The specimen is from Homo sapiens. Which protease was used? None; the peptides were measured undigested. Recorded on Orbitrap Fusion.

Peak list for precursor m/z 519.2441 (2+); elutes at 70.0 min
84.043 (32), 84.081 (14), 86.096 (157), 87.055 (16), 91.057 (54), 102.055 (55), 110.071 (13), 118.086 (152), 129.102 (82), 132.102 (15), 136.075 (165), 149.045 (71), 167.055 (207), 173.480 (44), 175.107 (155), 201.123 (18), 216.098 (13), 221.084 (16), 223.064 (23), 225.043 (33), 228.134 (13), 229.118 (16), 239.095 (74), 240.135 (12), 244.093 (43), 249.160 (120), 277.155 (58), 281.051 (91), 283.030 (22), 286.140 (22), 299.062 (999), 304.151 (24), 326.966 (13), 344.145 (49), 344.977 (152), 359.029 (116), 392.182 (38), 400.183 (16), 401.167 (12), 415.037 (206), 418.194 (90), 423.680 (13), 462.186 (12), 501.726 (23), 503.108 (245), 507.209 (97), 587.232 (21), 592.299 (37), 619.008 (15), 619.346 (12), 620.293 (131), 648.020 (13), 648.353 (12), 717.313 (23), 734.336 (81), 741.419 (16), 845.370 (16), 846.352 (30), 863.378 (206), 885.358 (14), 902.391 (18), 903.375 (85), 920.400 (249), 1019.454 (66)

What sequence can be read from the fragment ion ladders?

The neutral mass calculated from the precursor m/z 519.2441 and charge 2+ is 1036.474 Da.

Here is the y series, read from the C-terminus and starting from water plus a proton (19.018):
y1 118.086: +99.068 = V
y2 175.107: +57.021 = G
y3 304.151: +129.044 = E
y4 418.194: +114.043 = N
End of the y ladder to MH+: 619.29 = a gap, not read here

Take a proton (1.007) as the start and read the b series from the N-terminus:
b2 277.155: +276.148 = a mass that would fit L/I + Y
b3 392.182: +115.027 = D
b4 507.209: +115.027 = D
b5 620.293: +113.084 = L/I
b6 734.336: +114.043 = N
b7 863.378: +129.042 = E
b8 920.400: +57.022 = G
Interval from the last b ion to the full peptide (MH+ less H2O): 99.07 = V

Combined: [276.148]DDLNEGV. These steps give only the mass of each gap. Leu and Ile weigh the same, so both are written L.

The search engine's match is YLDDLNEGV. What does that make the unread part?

276.148: YL, 276.147 by calculation
Calculated mass 1036.471 Da; observed 1036.474 Da.

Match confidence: confident
Assigned peaks:
920.400: b8+
863.378: b7+
136.075: imm Y
86.096: imm L/I
175.107: y2+
118.086: y1+
620.293: b5+
249.160: a2+
507.209: b4+
418.194: y4+
903.375: b8-NH3+
734.336: b6+
277.155: b2+
102.055: imm E
344.145: internal LDD
392.182: b3+
592.299: a5+
846.352: b7-NH3+
304.151: y3+
717.313: b6-NH3+
286.140: y3-H2O+
902.391: b8-H2O+
87.055: imm N
845.370: b7-H2O+
400.183: y4-H2O+
401.167: y4-NH3+